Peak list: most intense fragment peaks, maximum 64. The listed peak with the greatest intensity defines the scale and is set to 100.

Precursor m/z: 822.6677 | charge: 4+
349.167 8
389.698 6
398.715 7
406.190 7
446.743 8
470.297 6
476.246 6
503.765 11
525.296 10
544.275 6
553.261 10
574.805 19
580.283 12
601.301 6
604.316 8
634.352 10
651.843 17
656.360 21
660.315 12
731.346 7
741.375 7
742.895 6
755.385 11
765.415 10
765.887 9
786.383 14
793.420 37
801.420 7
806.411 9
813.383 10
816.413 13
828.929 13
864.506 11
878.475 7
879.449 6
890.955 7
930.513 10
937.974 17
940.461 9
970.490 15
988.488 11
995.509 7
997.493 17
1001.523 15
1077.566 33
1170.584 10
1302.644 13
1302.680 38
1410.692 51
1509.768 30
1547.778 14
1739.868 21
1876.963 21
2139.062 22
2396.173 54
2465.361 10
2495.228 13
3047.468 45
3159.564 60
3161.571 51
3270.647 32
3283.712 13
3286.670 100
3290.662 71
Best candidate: KLLDEGHVGGAAFDVFTVEPAKENPLFGSDK
Match confidence: 98%
Chemical formula: C149H227N37O47
Calculated monoisotopic mass: 3286.6510 Da
Precursor error: -2.8 ppm
Intensity explained: 44%
Bond coverage: 16 of 30
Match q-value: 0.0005
Precursor neutral mass: 3286.642 Da
Annotation:
y3 349.167
y4 406.190
b8++ 446.743
b4 470.297
b10++ 503.765
y5 553.261
b12++ 574.805
y12++ 651.843
b6 656.360
b15++ 755.385
y14++ 765.887
b7 793.420
y15++ 816.413
b16++ 828.929
b17++ 879.449
y9-H2O 988.488
b11 1077.566
b25-H2O++ 1302.644
y12 1302.680
b14 1410.692
b15 1509.768
b17-H2O 1739.868
y23 2396.173
y24 2495.228
y30 3159.564

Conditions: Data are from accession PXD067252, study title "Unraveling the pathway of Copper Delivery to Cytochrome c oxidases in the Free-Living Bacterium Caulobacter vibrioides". Species of origin: Caulobacter vibrioides NA1000. Experimental condition: strain: NA1000; material: whole cells. Cleaved with trypsin. The spectra were recorded on timsTOF Pro.